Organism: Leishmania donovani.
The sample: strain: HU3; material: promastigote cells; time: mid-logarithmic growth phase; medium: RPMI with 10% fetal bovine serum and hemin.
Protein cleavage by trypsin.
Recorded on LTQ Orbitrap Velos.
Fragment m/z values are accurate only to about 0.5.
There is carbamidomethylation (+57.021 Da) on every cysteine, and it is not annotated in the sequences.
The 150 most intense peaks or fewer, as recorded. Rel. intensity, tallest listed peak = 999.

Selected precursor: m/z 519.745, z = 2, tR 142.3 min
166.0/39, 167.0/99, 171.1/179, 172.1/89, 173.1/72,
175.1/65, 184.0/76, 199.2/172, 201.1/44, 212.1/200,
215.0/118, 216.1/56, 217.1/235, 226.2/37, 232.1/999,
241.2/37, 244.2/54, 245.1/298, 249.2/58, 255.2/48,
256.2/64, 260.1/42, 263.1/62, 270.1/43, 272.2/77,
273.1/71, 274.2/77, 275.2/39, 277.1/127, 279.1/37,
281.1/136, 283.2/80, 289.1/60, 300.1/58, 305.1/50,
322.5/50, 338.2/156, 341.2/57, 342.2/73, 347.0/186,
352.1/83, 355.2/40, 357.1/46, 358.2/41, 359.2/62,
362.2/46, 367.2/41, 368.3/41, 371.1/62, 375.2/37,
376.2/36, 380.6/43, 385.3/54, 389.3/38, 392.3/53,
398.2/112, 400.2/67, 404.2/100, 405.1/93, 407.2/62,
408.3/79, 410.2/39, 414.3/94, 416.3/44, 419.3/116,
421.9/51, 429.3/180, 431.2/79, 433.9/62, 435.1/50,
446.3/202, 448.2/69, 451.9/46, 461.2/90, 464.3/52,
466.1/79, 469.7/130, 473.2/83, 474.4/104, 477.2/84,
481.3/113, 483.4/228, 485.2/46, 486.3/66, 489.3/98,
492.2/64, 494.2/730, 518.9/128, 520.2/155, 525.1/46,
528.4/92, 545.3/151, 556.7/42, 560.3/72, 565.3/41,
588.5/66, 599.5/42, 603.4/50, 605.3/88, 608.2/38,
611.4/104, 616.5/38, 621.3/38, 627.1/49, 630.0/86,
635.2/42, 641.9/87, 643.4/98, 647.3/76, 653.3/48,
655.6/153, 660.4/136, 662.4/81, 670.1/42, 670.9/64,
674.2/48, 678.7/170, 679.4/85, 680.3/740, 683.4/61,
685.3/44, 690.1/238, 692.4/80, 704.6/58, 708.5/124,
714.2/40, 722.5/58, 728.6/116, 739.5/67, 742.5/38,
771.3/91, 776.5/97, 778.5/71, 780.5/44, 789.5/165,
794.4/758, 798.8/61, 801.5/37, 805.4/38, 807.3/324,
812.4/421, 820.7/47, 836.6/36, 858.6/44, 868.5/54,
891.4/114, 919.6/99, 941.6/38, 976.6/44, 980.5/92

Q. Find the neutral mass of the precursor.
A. 1037.475 Da, found by subtracting 1.00728 from the m/z and multiplying the difference by 2.

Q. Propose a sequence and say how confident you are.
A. FPNWFDGR
How sure: 0.99

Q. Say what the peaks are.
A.
ion	m/z
y2	232.1
y6	794.4
y5	680.3
y4	494.2
b6	807.3
b2	245.1
a2	217.1
y7 2+	446.3
y3	347.0
b4	545.3
y7	891.4
y4-NH3	477.2
b5	692.4
b3-NH3	342.2
y1	175.1
b3	359.2

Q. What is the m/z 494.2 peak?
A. The peak at m/z 494.2 comes from y4, that is, the last 4 residues (FDGR), charge 1+.

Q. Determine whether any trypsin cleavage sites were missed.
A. Missed sites: 0.